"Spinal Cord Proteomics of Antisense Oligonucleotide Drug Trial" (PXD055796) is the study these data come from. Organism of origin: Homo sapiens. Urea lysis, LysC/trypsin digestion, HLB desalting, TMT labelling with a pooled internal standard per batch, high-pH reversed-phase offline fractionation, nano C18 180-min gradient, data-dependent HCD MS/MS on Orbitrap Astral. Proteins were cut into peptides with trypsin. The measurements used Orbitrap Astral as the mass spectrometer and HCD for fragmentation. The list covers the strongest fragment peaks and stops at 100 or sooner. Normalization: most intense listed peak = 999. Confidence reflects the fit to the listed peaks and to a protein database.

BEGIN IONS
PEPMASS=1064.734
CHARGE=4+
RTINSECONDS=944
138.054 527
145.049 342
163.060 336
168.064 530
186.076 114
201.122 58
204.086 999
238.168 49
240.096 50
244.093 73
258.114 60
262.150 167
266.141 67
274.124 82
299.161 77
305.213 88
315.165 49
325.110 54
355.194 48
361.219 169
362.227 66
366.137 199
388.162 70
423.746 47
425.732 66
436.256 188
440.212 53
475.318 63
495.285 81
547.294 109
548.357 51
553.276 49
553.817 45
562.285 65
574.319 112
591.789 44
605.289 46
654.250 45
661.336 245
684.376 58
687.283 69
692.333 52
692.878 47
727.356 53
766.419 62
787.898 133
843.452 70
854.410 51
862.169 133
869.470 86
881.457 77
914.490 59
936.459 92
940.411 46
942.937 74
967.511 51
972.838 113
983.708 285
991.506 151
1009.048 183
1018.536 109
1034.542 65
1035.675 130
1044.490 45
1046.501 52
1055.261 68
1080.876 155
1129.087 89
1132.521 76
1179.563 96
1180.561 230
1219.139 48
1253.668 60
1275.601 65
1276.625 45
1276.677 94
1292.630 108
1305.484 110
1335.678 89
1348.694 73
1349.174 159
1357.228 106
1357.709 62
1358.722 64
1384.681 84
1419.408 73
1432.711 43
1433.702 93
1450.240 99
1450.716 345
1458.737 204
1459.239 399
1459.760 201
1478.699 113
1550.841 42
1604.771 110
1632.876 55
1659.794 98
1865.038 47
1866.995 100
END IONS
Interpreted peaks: none
Peptide call: no peptide assigned